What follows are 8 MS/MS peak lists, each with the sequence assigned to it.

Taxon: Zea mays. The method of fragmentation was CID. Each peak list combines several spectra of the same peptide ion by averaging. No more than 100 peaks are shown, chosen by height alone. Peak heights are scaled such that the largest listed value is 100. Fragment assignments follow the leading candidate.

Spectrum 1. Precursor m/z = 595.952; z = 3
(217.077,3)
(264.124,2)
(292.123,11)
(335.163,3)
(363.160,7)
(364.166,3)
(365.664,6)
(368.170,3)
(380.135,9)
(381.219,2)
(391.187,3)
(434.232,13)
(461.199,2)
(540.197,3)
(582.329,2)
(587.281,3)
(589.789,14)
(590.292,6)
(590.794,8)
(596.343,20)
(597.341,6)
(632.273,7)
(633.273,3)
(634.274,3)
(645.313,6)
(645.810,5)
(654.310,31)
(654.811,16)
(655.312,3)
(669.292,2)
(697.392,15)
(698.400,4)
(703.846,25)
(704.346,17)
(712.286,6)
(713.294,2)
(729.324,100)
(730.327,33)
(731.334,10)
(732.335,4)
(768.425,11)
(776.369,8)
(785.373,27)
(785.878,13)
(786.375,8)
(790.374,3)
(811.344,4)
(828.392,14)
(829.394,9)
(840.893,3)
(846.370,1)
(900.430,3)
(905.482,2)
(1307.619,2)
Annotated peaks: 697.392 y6, 768.425 y7, 905.482 y8, 589.789 y11++, 1307.619 y12, 654.310 y12++, 703.846 y13++, 785.373 y14++, 217.077 b2, 380.135 b3, 645.313 y12-H2O++, 776.369 y14-H2O++, 840.893 y15-H2O++, 461.199 b4-H2O, 590.292 y11++ iso1, 590.794 y11++ iso2, 645.810 y12-H2O++ iso1, 654.811 y12++ iso1, 655.312 y12++ iso2, 698.400 y6 iso1, 704.346 y13++ iso1, 785.878 y14++ iso1, 786.375 y14++ iso2
Candidate sequences:
1. SEYVEN[Deamidated]GTHATPVQPR	high, 90%
Modified residues: deamidation on N6

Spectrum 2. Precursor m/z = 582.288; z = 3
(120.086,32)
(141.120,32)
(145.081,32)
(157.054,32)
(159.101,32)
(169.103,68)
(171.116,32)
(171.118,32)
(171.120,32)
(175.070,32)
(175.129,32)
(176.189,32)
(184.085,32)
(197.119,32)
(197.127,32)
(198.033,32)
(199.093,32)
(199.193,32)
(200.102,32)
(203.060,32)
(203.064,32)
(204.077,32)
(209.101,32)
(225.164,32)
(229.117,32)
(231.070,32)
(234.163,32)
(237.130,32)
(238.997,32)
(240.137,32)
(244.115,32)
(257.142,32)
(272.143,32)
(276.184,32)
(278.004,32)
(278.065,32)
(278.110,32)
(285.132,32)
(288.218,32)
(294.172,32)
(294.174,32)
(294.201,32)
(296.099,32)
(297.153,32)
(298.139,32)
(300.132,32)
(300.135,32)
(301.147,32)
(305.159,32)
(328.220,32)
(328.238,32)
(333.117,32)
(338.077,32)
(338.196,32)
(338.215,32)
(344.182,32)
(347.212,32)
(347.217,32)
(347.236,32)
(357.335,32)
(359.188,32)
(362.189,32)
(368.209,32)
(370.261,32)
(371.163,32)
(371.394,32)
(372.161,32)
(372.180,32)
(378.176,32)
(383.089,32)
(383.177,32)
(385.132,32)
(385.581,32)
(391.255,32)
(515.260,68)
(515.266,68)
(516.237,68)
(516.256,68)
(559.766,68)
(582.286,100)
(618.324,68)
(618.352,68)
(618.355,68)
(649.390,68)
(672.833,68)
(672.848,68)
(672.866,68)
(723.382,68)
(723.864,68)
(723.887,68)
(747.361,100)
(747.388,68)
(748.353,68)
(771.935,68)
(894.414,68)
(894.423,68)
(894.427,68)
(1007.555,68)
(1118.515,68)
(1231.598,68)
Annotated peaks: 618.324 y5, 747.361 y6, 894.427 y7, 516.256 y8++, 1118.515 y9, 559.766 y9++, 1231.598 y10, 672.848 y11++, 723.382 y12++, 203.064 b2, 257.142 y4-H2O++, 301.147 y5-NH3++, 175.070 a2, 582.286 precursor+++, 723.887 y12++ iso1, 748.353 y6 iso1
Candidate sequences:
1. SDPTLLSHFESVQER	very high, 99%
Modified residues: none

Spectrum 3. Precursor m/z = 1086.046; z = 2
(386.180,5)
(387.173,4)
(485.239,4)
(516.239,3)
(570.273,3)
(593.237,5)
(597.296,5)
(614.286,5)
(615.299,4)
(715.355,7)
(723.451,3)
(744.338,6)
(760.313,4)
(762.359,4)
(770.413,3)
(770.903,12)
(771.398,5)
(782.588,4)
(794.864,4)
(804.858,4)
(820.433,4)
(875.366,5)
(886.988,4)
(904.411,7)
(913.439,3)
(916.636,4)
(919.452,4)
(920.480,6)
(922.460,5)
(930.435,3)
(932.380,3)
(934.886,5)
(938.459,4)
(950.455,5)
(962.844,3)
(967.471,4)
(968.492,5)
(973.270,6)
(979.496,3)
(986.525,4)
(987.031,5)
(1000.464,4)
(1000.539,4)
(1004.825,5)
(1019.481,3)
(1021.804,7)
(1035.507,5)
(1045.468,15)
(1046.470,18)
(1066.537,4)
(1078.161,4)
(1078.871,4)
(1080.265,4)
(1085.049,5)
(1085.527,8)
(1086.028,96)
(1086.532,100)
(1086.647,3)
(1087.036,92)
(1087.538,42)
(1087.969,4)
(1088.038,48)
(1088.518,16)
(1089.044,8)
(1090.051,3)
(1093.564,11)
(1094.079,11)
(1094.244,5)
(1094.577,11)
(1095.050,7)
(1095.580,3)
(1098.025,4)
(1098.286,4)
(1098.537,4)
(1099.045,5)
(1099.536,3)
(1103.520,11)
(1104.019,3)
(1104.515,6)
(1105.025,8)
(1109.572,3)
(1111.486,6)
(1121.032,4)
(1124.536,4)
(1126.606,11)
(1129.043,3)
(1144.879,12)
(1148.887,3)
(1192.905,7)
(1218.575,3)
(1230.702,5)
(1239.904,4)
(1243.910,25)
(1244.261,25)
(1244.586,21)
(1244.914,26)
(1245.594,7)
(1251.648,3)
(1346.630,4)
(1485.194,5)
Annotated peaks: 1126.606 y10, 1035.507 y18++, 386.180 b3, 485.239 b4, 614.286 b5, 875.366 b7, 932.380 b8, 1045.468 b9, 1109.572 y10-NH3, 794.864 b14-H2O++, 1086.028 precursor++, 615.299 b5 iso1, 1046.470 b9 iso1, 1086.532 precursor++ iso1, 1087.036 precursor++ iso2, 1087.538 precursor++ iso3
Candidate sequences:
1. THFVETC[Carbamidomethyl]GLPISTYFSALK	high, 90%
Modified residues: carbamidomethylation on C7

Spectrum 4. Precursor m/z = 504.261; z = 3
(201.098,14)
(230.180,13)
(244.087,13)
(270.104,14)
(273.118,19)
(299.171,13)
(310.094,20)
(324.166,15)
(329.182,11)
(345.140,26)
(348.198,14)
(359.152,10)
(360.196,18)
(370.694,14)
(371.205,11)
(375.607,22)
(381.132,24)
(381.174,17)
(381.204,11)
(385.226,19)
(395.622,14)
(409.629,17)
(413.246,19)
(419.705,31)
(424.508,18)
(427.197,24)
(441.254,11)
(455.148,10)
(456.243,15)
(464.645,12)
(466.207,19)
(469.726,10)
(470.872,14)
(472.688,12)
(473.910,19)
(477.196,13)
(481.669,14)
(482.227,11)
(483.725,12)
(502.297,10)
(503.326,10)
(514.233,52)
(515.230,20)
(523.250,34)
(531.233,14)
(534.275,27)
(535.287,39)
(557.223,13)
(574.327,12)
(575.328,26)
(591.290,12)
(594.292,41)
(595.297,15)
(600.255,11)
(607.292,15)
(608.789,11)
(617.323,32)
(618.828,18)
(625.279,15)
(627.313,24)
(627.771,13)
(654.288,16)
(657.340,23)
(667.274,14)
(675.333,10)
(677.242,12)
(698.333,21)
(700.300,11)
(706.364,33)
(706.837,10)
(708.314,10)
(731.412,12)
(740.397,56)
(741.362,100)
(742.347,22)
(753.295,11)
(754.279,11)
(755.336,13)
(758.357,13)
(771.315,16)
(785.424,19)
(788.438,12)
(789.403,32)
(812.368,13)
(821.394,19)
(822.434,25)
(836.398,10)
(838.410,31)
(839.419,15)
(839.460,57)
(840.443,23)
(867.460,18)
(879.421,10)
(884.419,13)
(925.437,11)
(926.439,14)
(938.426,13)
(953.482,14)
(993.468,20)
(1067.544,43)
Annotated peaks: 427.197 y3, 514.233 y4, 627.313 y5, 740.397 y6, 370.694 y6++, 839.460 y7, 1067.544 y9, 534.275 y9++, 345.140 b3, 884.419 b8, 273.118 y2-NH3, 822.434 y7-NH3, 953.482 y8-NH3, 523.250 b5-H2O, 654.288 b6-H2O, 515.230 y4 iso1
Candidate sequences:
1. TQDVPMVIISHDR	very high, 99%
Modified residues: none

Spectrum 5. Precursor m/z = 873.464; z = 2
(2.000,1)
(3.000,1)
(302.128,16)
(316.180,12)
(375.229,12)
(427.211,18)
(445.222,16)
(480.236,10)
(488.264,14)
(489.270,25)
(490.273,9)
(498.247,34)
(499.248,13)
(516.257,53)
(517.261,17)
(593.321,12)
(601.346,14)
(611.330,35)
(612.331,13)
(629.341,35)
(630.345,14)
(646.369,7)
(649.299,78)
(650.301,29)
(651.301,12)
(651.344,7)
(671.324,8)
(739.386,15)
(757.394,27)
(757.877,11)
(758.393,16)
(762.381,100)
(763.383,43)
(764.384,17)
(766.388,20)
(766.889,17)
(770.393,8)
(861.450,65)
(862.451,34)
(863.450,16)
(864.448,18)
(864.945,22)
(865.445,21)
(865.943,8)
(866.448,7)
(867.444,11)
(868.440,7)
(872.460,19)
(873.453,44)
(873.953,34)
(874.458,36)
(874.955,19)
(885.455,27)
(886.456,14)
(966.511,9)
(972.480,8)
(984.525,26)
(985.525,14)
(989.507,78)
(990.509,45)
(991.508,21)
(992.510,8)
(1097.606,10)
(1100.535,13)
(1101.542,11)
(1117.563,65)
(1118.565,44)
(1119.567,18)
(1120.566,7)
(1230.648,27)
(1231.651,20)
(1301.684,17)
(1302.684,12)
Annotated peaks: 375.229 y3, 489.270 y4, 649.299 y5, 762.381 y6, 861.450 y7, 989.507 y8, 1117.563 y9, 1230.648 y10, 1301.684 y11, 651.344 y11++, 766.388 y13++, 316.180 b3, 445.222 b4, 516.257 b5, 629.341 b6, 757.394 b7, 885.455 b8, 984.525 b9, 1097.606 b10, 972.480 y8-NH3, 1100.535 y9-NH3, 757.877 y13-NH3++, 427.211 b4-H2O, 498.247 b5-H2O, 611.330 b6-H2O, 739.386 b7-H2O, 867.444 b8-H2O, 966.511 b9-H2O, 488.264 a5, 601.346 a6, 864.448 precursor-H2O++, 864.945 precursor-NH3++, 873.453 precursor++, 302.128 internal TEA, 490.273 y4 iso1, 499.248 b5-H2O iso1, 517.261 b5 iso1, 612.331 b6-H2O iso1, 630.345 b6 iso1, 650.301 y5 iso1, 651.301 y5 iso2, 758.393 b7 iso1, 763.383 y6 iso1, 764.384 y6 iso2, 766.889 y13++ iso1, 862.451 y7 iso1, 863.450 y7 iso2, 865.445 precursor-NH3++ iso1, 865.943 precursor-NH3++ iso2, 866.448 precursor-NH3++ iso3, 868.440 b8-H2O iso1, 873.953 precursor++ iso1, 874.458 precursor++ iso2, 874.955 precursor++ iso3, 886.456 b8 iso1, 985.525 b9 iso1, 990.509 y8 iso1, 991.508 y8 iso2, 992.510 y8 iso3, 1101.542 y9-NH3 iso1, 1118.565 y9 iso1, 1119.567 y9 iso2, 1120.566 y9 iso3, 1231.651 y10 iso1, 1302.684 y11 iso1
Candidate sequences:
1. TLTEALQQVLC[Carbamidomethyl]NSLR	very high, 99%
Modified residues: carbamidomethylation on C11

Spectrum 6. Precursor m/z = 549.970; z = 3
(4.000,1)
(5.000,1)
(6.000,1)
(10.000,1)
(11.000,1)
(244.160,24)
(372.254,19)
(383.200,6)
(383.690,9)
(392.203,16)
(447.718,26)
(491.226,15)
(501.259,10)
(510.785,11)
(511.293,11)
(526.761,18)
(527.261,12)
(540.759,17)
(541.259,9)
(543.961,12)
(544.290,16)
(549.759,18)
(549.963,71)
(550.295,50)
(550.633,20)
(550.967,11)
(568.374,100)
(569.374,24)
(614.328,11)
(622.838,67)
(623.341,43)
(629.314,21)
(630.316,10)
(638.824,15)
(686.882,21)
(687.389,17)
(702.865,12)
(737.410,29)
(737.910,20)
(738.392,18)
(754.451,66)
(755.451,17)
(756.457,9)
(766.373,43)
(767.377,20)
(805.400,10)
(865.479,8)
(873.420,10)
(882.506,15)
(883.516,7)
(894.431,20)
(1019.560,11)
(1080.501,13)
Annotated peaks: 244.160 y2, 372.254 y3, 568.374 y5, 754.451 y6, 882.506 y7, 1019.560 y8, 622.838 y10++, 686.882 y11++, 737.410 y12++, 501.259 b5, 629.314 b6, 766.373 b7, 383.690 b7++, 894.431 b8, 447.718 b8++, 1080.501 b9, 540.759 b9++, 702.865 b12++, 865.479 y7-NH3, 614.328 y10-NH3++, 543.961 precursor-H2O+++, 544.290 precursor-NH3+++, 549.963 precursor+++, 383.200 internal WPV, 491.226 internal PQHQ, 511.293 internal WPVK, 541.259 b9++ iso1, 550.295 precursor+++ iso1, 550.633 precursor+++ iso2, 550.967 precursor+++ iso3, 569.374 y5 iso1, 623.341 y10++ iso1, 630.316 b6 iso1, 687.389 y11++ iso1, 737.910 y12++ iso1, 755.451 y6 iso1, 756.457 y6 iso2, 767.377 b7 iso1, 883.516 y7 iso1
Candidate sequences:
1. SSTKPQHQWPVKPK	very high, 99%
Modified residues: none

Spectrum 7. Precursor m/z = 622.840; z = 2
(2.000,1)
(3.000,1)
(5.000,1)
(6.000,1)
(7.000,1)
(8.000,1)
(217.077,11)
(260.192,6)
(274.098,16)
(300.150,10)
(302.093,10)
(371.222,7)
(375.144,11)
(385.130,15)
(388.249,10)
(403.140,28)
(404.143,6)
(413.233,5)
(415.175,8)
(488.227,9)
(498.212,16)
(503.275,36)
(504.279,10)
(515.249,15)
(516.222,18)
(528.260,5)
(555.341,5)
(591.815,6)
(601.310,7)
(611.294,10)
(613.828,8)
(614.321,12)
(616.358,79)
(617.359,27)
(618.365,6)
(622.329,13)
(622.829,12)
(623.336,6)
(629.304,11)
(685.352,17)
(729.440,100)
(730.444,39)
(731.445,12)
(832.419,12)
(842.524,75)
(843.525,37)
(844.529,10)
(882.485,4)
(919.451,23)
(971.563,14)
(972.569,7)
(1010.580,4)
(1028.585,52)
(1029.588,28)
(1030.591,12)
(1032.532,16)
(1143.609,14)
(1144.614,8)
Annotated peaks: 260.192 y2, 388.249 y3, 503.275 y4, 616.358 y5, 729.440 y6, 842.524 y7, 971.563 y8, 1028.585 y9, 1143.609 y10, 217.077 b2, 274.098 b3, 403.140 b4, 516.222 b5, 629.304 b6, 371.222 y3-NH3, 1010.580 y9-H2O, 385.130 b4-H2O, 498.212 b5-H2O, 611.294 b6-H2O, 375.144 a4, 488.227 a5, 601.310 a6, 613.828 precursor-H2O++, 614.321 precursor-NH3++, 622.829 precursor++, 300.150 internal GEL, 302.093 internal DGE, 413.233 internal GELL, 415.175 internal DGEL, 404.143 b4 iso1, 504.279 y4 iso1, 617.359 y5 iso1, 618.365 y5 iso2, 623.336 precursor++ iso1, 730.444 y6 iso1, 731.445 y6 iso2, 843.525 y7 iso1, 844.529 y7 iso2, 972.569 y8 iso1, 1029.588 y9 iso1, 1030.591 y9 iso2, 1144.614 y10 iso1
Candidate sequences:
1. TDGELLLDQLK	very high, 99%
Modified residues: none

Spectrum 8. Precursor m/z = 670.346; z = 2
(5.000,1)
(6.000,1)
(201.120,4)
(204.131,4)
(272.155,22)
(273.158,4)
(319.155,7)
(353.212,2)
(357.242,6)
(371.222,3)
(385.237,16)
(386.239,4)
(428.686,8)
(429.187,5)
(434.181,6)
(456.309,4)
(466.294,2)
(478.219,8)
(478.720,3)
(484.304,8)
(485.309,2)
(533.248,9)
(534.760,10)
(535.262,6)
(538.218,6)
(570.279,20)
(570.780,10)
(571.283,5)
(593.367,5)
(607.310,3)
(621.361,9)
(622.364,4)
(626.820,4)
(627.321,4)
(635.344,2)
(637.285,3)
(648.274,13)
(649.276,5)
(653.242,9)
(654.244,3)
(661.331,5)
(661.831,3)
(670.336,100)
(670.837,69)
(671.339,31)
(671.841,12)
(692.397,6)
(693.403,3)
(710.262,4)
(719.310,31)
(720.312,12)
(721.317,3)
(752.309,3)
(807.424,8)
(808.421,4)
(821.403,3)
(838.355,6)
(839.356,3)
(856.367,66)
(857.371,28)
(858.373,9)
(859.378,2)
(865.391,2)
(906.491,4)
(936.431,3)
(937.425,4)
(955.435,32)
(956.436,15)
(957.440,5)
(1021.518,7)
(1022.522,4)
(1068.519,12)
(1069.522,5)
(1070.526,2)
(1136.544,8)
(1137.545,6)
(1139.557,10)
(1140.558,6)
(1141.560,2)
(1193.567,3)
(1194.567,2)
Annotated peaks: 204.131 y2, 319.155 y3, 434.181 y4, 533.248 y5, 648.274 y6, 719.310 y7, 856.367 y8, 428.686 y8++, 955.435 y9, 478.219 y9++, 1068.519 y10, 534.760 y10++, 1139.557 y11, 570.279 y11++, 626.820 y12++, 201.120 b2, 272.155 b3, 385.237 b4, 484.304 b5, 621.361 b6, 692.397 b7, 807.424 b8, 906.491 b9, 1021.518 b10, 1136.544 b11, 1193.567 b12, 838.355 y8-H2O, 937.425 y9-H2O, 466.294 b5-H2O, 357.242 a4, 456.309 a5, 593.367 a6, 661.331 precursor-H2O++, 670.336 precursor++, 273.158 b3 iso1, 386.239 b4 iso1, 429.187 y8++ iso1, 478.720 y9++ iso1, 485.309 b5 iso1, 535.262 y10++ iso1, 570.780 y11++ iso1, 571.283 y11++ iso2, 622.364 b6 iso1, 627.321 y12++ iso1, 649.276 y6 iso1, 661.831 precursor-H2O++ iso1, 670.837 precursor++ iso1, 671.339 precursor++ iso2, 671.841 precursor++ iso3, 693.403 b7 iso1, 720.312 y7 iso1, 721.317 y7 iso2, 808.421 b8 iso1, 839.356 y8-H2O iso1, 857.371 y8 iso1, 858.373 y8 iso2, 859.378 y8 iso3, 956.436 y9 iso1, 957.440 y9 iso2, 1022.522 b10 iso1, 1069.522 y10 iso1, 1070.526 y10 iso2, 1137.545 b11 iso1, 1140.558 y11 iso1, 1141.560 y11 iso2, 1194.567 b12 iso1
Candidate sequences:
1. SLALVHADVDDGK	very high, 99%
Modified residues: none